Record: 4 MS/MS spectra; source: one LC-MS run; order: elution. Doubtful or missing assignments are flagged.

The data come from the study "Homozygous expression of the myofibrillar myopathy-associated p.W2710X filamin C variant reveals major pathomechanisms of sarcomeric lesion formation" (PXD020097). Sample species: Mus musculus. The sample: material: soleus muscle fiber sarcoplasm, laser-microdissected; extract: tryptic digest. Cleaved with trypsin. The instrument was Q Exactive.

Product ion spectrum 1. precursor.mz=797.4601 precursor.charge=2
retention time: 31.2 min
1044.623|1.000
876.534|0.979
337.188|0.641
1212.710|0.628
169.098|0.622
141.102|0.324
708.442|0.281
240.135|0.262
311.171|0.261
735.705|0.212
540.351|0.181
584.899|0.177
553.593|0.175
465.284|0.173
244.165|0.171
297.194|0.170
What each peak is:
- 244.165: y2
- 540.351: y5
- 708.442: y7
- 876.534: y9
- 1044.623: y11
- 1212.710: y13
- 311.171: b4
- 141.102: int. AP-CO
- 169.098: int. AP
- 240.135: int. AAP
- 297.194: int. PAK
- 337.188: int. APAP
- 465.284: int. PAPAK
Top hit: AAAPAPAPAPAPAPAKPK
Confidence in the match: 90%
Could also be: none
Organism: Mus musculus; Measured neutral mass: 1592.906 Da

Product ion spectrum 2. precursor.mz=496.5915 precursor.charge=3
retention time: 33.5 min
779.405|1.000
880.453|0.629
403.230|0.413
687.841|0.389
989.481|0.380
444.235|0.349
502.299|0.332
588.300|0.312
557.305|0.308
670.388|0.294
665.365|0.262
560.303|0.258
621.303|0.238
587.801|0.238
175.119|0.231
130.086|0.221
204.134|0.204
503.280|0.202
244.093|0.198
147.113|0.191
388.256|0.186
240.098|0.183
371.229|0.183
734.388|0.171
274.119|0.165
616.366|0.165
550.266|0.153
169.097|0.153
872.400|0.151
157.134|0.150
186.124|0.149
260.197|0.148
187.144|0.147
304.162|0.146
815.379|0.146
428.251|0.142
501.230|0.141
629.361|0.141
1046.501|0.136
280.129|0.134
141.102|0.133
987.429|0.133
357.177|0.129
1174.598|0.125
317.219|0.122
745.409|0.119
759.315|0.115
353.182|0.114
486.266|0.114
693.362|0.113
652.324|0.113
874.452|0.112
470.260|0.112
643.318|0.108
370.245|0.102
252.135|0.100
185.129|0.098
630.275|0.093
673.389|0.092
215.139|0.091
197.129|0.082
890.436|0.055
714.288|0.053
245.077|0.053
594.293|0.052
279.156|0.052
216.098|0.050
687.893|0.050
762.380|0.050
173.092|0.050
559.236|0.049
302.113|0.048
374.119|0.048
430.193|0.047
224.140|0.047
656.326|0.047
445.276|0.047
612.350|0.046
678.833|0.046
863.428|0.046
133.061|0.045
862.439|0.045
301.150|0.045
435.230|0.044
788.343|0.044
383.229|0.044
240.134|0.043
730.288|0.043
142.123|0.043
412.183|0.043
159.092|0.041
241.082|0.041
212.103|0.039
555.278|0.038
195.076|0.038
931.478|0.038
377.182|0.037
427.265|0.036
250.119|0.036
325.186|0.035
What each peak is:
- 147.113: y1
- 260.197: y2
- 388.256: y3
- 503.280: y4
- 616.366: y5
- 745.409: y6
- 874.452: y7
- 1046.501: y8
- 1174.598: y9
- 587.801: y9++
- 652.324: y10++
- 687.841: y11++
- 185.129: b2
- 872.400: b7
- 130.086: y1-NH3
- 370.245: y3-H2O
- 371.229: y3-NH3
- 643.318: y10-H2O++
- 678.833: y11-H2O++
- 157.134: a2
- 357.177: int. IDQ
- 412.183: int. EKD[+57.0215]-H2O
- 430.193: int. EKD[+57.0215]
- 470.260: int. IDQL
- 501.230: int. AEKD[+57.0215]
- 559.236: int. EKD[+57.0215]E
- 588.300: y9++ M+1
Top hit: IAEKD[+57.0215]EEIDQLK
Confidence in the match: 30%
Could also be: IAEK[+57.0215]DEEIDQLK (prob. 25%); IAEKDE[+57.0215]EIDQLK (prob. 10%)
Measured neutral mass: 1486.753 Da

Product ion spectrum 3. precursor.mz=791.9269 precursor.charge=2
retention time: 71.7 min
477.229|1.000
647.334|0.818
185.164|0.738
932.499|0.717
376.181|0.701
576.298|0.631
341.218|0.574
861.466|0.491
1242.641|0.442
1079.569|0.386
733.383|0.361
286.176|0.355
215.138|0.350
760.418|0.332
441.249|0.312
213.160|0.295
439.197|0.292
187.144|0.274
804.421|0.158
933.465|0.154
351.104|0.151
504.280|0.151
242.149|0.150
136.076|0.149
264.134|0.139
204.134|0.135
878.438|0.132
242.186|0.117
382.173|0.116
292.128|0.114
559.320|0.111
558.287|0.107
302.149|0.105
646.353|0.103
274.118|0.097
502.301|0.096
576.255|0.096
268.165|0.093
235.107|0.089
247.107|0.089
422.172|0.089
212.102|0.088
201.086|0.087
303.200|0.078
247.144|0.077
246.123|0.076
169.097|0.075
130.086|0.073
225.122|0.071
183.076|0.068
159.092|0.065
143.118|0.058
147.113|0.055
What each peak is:
- 147.113: y1
- 376.181: y3
- 477.229: y4
- 576.298: y5
- 647.334: y6
- 760.418: y7
- 861.466: y8
- 932.499: y9
- 1079.569: y10
- 1242.641: y11
- 213.160: b2
- 341.218: b3
- 504.280: b4
- 130.086: y1-NH3
- 558.287: y5-H2O
- 733.383: y13-H2O++
- 185.164: a2
- 187.144: int. TI-CO
- 215.138: int. TI
- 242.149: int. IQ
- 264.134: int. QY-CO
- 268.165: int. ATI-H2O
- 286.176: int. ATI
- 292.128: int. QY
- 382.173: int. YFA
- 439.197: int. QYF
- 136.076: Imm-Y
Top hit: VIQYFATIAVTGD[+57.0215]K
Confidence in the match: 60%
Could also be: VIQYFATIAVTGDK[+57.0215] (prob. 10%)
Measured neutral mass: 1581.839 Da

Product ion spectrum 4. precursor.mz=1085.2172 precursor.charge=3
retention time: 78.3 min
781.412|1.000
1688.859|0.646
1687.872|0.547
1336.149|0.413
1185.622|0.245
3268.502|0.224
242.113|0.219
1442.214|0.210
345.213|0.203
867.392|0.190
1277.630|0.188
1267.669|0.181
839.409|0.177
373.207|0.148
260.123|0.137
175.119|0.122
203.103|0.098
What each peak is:
- 175.119: y1
- 781.412: y6
- 1185.622: y10
- 1687.872: y14
- 1277.630: y23++
- 203.103: b2
- 260.123: b3
- 373.207: b4
- 242.113: b3-H2O
- 345.213: a4
Top hit: TTGIVLDSGDGVTHNVPIYEGYALPH[+57.0215]AIMR
Confidence in the match: 35%
Could also be: none
Measured neutral mass: 3252.630 Da